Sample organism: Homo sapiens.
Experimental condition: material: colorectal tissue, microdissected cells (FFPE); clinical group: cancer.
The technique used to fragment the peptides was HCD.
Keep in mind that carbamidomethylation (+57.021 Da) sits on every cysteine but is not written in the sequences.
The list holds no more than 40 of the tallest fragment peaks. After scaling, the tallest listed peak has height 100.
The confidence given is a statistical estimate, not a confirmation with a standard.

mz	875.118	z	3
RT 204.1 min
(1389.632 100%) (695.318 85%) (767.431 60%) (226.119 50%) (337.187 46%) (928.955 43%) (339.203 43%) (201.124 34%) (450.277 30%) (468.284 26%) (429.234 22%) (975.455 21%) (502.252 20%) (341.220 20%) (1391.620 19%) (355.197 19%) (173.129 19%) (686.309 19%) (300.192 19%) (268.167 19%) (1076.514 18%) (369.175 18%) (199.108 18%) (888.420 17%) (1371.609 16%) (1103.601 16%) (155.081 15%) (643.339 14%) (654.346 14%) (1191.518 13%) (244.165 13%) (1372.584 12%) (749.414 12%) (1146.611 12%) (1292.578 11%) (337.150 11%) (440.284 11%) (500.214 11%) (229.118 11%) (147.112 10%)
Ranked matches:
1. SLVEPQIPGISIPTDTSNMDLNGPK: 0.99
Modified residues: none | Calculated monoisotopic mass: 2622.3211 Da | Explained intensity: 79% | Bond coverage: 14 of 24 | Taxon: Homo sapiens | Residues whose order the peaks leave open: S1-L2, P5-Q6, P8-I12, N18-M19, D20-G23
Peak labels: 147.112 y1, 244.165 y2, 643.339 y6, 888.420 y8, 975.455 y9, 1076.514 y10, 1191.518 y11, 1292.578 y12, 1389.632 y13, 695.318 y13++, 928.955 y18++, 201.124 b2, 300.192 b3, 429.234 b4, 654.346 b6, 767.431 b7, 1371.609 y13-H2O, 686.309 y13-H2O++, 749.414 b7-H2O, 1103.601 b11-H2O, 173.129 a2, 155.081 internal PG, 199.108 internal PT, 226.119 internal PQ, 229.118 internal VE, 268.167 internal IPG, 339.203 internal PQI, 355.197 internal PGIS, 468.284 internal PGISI